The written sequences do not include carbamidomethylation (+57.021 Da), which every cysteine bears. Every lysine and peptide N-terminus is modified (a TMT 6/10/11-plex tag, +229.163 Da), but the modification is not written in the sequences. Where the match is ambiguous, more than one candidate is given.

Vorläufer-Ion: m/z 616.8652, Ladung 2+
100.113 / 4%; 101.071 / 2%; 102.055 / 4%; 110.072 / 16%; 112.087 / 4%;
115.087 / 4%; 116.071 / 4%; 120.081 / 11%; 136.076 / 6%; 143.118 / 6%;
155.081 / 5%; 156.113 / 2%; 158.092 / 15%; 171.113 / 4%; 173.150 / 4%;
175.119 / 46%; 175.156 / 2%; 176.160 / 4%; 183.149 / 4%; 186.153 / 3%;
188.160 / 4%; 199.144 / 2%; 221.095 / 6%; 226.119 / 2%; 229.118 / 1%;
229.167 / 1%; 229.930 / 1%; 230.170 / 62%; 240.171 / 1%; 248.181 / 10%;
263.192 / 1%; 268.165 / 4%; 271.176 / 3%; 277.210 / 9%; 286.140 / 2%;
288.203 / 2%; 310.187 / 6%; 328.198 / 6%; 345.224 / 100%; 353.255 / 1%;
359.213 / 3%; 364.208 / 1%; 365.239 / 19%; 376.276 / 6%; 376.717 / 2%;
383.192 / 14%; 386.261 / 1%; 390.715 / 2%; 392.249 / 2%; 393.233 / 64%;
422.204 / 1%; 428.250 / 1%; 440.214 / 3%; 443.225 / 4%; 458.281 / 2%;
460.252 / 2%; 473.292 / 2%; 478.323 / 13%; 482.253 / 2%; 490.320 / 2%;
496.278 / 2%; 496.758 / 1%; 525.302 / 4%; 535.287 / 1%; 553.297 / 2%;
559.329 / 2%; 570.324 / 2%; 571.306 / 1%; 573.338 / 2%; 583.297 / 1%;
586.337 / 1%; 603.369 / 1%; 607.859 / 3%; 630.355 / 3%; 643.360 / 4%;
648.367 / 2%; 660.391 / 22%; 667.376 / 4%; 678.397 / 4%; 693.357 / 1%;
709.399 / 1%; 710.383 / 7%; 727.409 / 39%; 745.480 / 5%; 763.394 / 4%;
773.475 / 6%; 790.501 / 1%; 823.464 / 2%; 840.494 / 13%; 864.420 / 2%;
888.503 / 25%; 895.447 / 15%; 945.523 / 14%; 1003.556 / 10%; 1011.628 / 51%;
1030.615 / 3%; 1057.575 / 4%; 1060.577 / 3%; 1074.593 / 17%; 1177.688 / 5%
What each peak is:
175.119,y1
288.203,y2
345.224,y3
460.252,y4
573.338,y5
630.355,y6
727.409,y7
364.208,y7 2+
840.494,y8
393.233,b1
603.369,b3
660.391,b4
773.475,b5
888.503,b6
945.523,b7
158.092,y1-NH3
271.176,y2-NH3
328.198,y3-NH3
443.225,y4-NH3
709.399,y7-H2O
710.383,y7-NH3
823.464,y8-NH3
365.239,a1
478.323,a2
745.480,a5
607.859,precursor-H2O 2+
143.118,int. GL-CO
155.081,int. PG
171.113,int. GL
229.118,int. LD
268.165,int. LPG
286.140,int. GLD
383.192,int. PGLD
440.214,int. PGLDG
553.297,int. PGLDGL
112.087,R-NH3 immonium
136.076,Y immonium
230.170,whole tag
Sequence: YLPGLDGLR, probable; or YIPGLDGLR, unlikely
Molecular formula: C54[13C]4H94N13[15N]O15
Error: +2.5 ppm
Intensity explained: 65%
Backbone bonds with an ion: 8 of 8
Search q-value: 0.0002
Protein match: O-acetyltransferase OatA (oatA, Q99R71)
Neutral mass: 1231.716 Da

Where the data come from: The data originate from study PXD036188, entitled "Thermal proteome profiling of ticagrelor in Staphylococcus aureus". The biological source of the sample is Staphylococcus aureus. Enzyme used for proteolysis: trypsin. The instrument in this experiment was Q Exactive.